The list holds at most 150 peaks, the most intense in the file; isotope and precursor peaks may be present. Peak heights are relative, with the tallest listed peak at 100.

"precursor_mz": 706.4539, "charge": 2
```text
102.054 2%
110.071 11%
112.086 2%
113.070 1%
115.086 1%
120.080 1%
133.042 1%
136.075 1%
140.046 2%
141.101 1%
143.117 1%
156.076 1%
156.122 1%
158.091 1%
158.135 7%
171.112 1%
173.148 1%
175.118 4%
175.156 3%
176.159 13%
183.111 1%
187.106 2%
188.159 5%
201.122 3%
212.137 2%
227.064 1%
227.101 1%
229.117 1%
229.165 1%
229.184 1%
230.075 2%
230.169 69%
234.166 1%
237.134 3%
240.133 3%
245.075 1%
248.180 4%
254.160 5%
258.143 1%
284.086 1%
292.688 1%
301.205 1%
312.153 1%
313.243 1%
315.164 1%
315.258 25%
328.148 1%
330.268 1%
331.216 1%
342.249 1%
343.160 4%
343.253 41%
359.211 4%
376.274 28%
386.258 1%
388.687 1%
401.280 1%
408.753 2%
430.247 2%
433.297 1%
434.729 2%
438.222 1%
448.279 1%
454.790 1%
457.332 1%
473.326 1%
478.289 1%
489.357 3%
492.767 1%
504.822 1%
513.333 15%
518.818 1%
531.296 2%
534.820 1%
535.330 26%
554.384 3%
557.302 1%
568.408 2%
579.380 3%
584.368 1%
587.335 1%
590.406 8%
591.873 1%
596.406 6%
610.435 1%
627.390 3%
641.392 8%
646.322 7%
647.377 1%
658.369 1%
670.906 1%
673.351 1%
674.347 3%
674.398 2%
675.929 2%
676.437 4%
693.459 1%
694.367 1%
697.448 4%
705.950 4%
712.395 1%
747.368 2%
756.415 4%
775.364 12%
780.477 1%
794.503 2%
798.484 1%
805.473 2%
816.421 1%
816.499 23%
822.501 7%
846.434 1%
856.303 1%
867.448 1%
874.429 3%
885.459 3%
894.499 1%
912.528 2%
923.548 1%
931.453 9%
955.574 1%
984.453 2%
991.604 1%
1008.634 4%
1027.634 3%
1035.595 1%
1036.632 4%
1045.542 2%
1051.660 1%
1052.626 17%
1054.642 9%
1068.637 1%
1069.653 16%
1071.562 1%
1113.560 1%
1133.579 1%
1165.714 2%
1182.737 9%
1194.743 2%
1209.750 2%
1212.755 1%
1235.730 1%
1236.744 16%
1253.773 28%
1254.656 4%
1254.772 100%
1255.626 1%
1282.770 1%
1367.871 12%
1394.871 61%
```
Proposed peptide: (tmt)-IPRPETLK(tmt)
Reliability: fairly confident
Mods: a TMT 6/10/11-plex tag on the N-terminus and a TMT 6/10/11-plex tag on K8
Elemental formula: C59[13C]8H116N14[15N]2O16
Intensity explained: 39%
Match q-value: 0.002
Observed mass: 1410.893 Da
Order not fixed by the main ion series: P2-R3
What each peak is:
immonium E	102.054
immonium R-NH3	112.086
intact tag	230.169
a1	315.258
int PET	328.148
b1	343.253
y1	376.274
y5²⁺	408.753
y6-NH3²⁺	478.289
y2	489.357
b7²⁺	518.818
y7²⁺	535.330
a3	568.408
b3-NH3	579.380
y3	590.406
b3	596.406
b4-NH3	676.437
b4	693.459
precursor-H2O²⁺	697.448
a5	794.503
y5-H2O	798.484
b5-NH3	805.473
y5	816.499
b5	822.501
b6	923.548
y6-NH3	955.574
a7	1008.634
b7	1036.632
y7-NH3	1052.626
y7	1069.653

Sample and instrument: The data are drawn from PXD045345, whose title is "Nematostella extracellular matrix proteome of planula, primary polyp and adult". The sample was taken from Nematostella vectensis. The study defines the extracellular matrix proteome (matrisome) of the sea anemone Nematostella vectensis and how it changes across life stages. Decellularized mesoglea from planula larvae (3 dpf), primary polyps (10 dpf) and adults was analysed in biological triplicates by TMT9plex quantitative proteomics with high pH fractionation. Sample details: material: decellularized mesoglea (extracellular matrix). Digestion of the proteins employed trypsin. Instrument: Q Exactive.